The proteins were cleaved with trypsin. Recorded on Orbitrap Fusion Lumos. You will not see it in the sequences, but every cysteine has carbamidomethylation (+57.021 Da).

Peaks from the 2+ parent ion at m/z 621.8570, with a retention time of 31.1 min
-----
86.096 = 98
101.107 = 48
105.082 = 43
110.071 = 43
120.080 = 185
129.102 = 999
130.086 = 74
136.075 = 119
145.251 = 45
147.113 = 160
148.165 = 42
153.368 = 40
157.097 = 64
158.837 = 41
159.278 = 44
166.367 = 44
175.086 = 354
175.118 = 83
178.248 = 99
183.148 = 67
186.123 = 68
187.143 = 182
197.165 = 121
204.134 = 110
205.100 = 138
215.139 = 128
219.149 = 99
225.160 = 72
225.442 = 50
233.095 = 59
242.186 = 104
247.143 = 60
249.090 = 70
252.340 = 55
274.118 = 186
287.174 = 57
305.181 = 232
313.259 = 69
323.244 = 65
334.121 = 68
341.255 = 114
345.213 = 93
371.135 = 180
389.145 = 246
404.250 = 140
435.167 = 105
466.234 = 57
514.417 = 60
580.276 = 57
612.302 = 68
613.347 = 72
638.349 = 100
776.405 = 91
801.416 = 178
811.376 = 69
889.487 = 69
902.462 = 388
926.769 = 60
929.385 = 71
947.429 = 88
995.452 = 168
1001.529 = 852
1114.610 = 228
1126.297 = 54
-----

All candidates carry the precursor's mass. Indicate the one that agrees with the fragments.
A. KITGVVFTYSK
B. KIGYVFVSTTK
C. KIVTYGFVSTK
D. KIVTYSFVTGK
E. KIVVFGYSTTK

(D)
The b and y ions that match come to 4 for A, 4 for B, 8 for C, 11 for D and 6 for E.

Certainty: very strong
Assigned peaks: y(1)-H2O = 129.10; y(9) = 1001.53; y(8) = 902.46; y(3) = 305.18; y(10) = 1114.61; imm(F) = 120.08; y(7) = 801.42; y(1) = 147.11; y(4) = 404.25; imm(Y) = 136.08; b(3) = 341.26; y(2) = 204.13; b(2) = 242.19; y(6) = 638.35; internal-FV-CO = 219.15; imm(L/I) = 86.10; y(1)-NH3 = 130.09; b(2)-NH3 = 225.16; precursor-NH3++ = 613.35; a(3) = 313.26; y(2)-H2O = 186.12; b(3)-H2O = 323.24; internal-FV = 247.14; y(3)-H2O = 287.17; a(1) = 101.11